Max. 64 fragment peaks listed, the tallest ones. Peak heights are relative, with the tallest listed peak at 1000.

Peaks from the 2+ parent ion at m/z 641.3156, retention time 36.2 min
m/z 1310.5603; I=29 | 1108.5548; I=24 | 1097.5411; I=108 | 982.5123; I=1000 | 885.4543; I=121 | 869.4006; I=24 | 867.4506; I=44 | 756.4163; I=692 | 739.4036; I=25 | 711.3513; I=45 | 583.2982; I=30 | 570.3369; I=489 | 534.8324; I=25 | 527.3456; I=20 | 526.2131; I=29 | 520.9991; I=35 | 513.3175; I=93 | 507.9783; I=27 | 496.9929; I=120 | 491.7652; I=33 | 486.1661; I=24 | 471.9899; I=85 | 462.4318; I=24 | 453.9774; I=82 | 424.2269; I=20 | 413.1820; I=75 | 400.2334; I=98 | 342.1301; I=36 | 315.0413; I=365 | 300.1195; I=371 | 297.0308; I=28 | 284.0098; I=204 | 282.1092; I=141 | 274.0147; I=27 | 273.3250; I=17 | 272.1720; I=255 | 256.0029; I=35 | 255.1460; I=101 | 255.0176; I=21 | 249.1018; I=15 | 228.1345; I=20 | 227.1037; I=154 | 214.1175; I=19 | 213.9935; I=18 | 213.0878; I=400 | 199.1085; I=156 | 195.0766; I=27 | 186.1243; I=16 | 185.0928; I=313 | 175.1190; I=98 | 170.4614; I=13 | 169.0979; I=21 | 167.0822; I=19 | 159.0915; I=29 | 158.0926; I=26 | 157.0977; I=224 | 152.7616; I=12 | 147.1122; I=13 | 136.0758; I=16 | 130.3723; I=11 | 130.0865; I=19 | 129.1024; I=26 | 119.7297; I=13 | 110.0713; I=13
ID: SPDPEWGLQPR 99%
Molecular formula: C57H84N16O18
Theoretical neutral mass: 1280.6149 Da
Error: +1.3 ppm
Cleavages seen: 9 of 10
Organism: Homo sapiens
Neutral mass: 1280.617 Da
Stretches of unproven order: S1-P2
Fragment assignments: 982.5123 y8 | 756.4163 y6 | 570.3369 y5 | 213.0878 internal-PD | 300.1195 b3 | 185.0928 b2 | 272.1720 y2 | 157.0977 a2 | 199.1085 internal-PE-CO | 227.1037 internal-PE | 282.1092 b3-H2O | 885.4543 y7 | 1097.5411 y9 | 255.1460 y2-NH3 | 175.1190 y1 | 400.2334 y3 | 513.3175 y4 | 413.1820 internal-PEW | 711.3513 internal-PEWGLQ | 867.4506 y7-H2O | 342.1301 internal-DPE | 491.7652 y8^2+ | 159.0915 W immonium | 526.2131 b5 | 158.0926 y1-NH3 | 167.0822 b2-H2O

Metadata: The analysed material came from Homo sapiens. MS2 fragmentation method: HCD.